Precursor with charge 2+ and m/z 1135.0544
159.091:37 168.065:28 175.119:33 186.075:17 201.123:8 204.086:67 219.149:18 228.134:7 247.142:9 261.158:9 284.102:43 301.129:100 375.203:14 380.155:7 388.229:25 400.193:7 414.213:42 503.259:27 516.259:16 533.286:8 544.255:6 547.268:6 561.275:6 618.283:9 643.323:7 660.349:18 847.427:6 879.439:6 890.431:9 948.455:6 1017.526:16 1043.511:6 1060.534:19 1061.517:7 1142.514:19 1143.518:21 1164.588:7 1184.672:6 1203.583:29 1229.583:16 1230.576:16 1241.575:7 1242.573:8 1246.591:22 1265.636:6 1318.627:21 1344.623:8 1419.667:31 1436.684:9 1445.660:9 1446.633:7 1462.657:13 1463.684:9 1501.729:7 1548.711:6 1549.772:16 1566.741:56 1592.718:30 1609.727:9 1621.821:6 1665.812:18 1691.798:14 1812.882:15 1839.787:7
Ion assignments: none
Suggested sequence: unknown

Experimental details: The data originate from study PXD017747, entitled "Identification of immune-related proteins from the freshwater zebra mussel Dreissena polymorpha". The sample comes from Dreissena polymorpha. The peptides result from digestion with trypsin. The instrument was Q Exactive HF.